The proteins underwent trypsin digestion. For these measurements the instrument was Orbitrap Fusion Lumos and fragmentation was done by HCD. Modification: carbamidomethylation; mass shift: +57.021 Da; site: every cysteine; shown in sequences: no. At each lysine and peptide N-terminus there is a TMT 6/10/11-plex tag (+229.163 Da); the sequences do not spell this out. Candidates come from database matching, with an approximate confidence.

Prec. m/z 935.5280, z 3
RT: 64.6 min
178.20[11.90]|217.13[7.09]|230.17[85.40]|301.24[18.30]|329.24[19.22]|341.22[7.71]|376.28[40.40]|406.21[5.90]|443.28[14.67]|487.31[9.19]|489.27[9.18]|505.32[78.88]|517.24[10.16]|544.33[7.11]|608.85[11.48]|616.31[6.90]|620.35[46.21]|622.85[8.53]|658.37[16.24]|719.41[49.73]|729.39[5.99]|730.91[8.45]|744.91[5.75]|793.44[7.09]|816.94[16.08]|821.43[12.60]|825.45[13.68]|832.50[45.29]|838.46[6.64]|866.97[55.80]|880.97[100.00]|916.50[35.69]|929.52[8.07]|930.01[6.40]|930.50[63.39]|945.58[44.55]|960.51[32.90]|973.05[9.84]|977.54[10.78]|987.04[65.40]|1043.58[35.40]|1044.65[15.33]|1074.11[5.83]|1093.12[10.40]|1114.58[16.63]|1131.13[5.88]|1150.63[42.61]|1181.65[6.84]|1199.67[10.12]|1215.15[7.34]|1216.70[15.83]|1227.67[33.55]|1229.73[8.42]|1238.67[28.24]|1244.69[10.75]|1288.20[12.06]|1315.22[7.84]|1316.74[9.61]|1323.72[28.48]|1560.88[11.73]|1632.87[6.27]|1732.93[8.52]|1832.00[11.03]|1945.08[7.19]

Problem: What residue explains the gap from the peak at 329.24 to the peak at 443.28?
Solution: The match is asparagine (N): gap 114.04, residue mass 114.04.

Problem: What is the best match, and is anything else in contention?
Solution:
* VNTNYRPGLPFSGQVLLVDEK	99%

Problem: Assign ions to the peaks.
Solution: 880.97 is b14++ | 230.17 is intact tag | 505.32 is y2+ | 987.04 is b16++ | 930.50 is b15++ | 719.41 is y4+ | 620.35 is y3+ | 832.50 is y5+ | 945.58 is y6+ | 1150.63 is b19++ | 376.28 is y1+ | 1043.58 is b17++ | 1227.67 is b9-NH3+ | 960.51 is b6-NH3+ | 1323.72 is b10-H2O+ | 1238.67 is y20++ | 329.24 is b1+ | 301.24 is a1+ | 1114.58 is b8-NH3+ | 658.37 is b4+ | 816.94 is b13++ | 1216.70 is a9+ | 1044.65 is y7+ | 443.28 is b2+ | 821.43 is b5+ | 1560.88 is y12+ | 977.54 is b6+ | 1244.69 is b9+ | 1093.12 is b18++ | 517.24 is PFSGQ internal | 487.31 is y2-H2O+ | 489.27 is b6++ | 622.85 is b9++ | 1229.73 is y9+ | 929.52 is precursor-H2O+++ | 341.22 is QVL internal | 1215.15 is b20++ | 544.33 is b3+ | 793.44 is a5+ | 616.31 is PFSGQV internal | 1181.65 is y19++ | 1632.87 is b13+ | 1131.13 is y18++ | 1074.11 is y17++ | 744.91 is b11++

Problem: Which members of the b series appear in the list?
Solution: b1, b2, b3, b4, b5, b6, b9, b11, b13, b14, b15, b16, b17, b18, b19 and b20.

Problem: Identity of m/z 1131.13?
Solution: m/z 1131.13 is identified as y18++, representing the last 18 residues (NYRPGLPFSGQVLLVDEK), charge 2+.

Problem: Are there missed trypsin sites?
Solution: None were missed.